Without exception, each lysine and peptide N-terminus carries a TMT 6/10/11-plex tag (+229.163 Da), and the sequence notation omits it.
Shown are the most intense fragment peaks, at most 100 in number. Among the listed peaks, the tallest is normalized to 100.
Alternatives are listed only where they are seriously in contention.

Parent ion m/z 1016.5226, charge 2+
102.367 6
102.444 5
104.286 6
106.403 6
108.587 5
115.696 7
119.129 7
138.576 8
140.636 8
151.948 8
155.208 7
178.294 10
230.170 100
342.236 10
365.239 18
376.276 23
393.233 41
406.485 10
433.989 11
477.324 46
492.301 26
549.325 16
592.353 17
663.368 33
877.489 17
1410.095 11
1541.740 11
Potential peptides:
  YVGNFGNSSGEVDTK	secure
Monoisotopic mass: 2031.0315 Da | Precursor mass error: -0.4 ppm | Matched intensity: 72% | From protein: CWF19-like protein 1 (CWF19L1, A0A8C0T5W9) | Protein's organism: Canis lupus | Precursor neutral mass: 2031.031 Da
Ions assigned:
230.170  tag ion
365.239  a1
376.276  y1
393.233  b1
477.324  y2
492.301  b2
549.325  b3
592.353  y3
663.368  b4
877.489  y6

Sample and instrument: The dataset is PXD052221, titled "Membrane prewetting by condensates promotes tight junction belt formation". The sample comes from Canis lupus familiaris. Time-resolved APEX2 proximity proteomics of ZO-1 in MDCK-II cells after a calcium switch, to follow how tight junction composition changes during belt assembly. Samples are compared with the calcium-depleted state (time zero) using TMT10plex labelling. Conditions of this sample: strain: MDCK-II. Enzyme used for proteolysis: trypsin. The mass spectrometer used for acquisition was Orbitrap Fusion Lumos.